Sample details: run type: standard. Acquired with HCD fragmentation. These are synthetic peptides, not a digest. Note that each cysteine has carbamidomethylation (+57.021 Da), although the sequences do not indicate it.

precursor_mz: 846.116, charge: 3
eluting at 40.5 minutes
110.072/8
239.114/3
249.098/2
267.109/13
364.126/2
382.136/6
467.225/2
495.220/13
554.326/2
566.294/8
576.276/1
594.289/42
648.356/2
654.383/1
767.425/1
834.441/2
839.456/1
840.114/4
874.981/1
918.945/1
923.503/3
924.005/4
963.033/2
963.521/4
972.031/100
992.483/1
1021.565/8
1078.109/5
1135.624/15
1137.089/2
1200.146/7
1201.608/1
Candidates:
#1 HEDLVPPAGSPELSPPQPLFRPR 0.99
PTMs: none
Molecular formula: C115H178N32O33
Intensity explained: 96%
Bond coverage: 11 of 22
Annotated peaks: y9++ at 554.33 | y11++ at 654.38 | y13++ at 767.43 | y15++ at 839.46 | y16++ at 874.98 | y17++ at 923.50 | y18++ at 972.03 | y19++ at 1021.57 | y20++ at 1078.11 | y21++ at 1135.62 | y22++ at 1200.15 | b2+ at 267.11 | b3+ at 382.14 | b4+ at 495.22 | b5+ at 594.29 | y18-H2O++ at 963.03 | y18-NH3++ at 963.52 | b2-H2O+ at 249.10 | b3-H2O+ at 364.13 | b5-H2O+ at 576.28 | a2+ at 239.11 | a4+ at 467.23 | a5+ at 566.29 | p-H2O+++ at 840.11 | immonium H at 110.07 | y17++ 13C at 924.01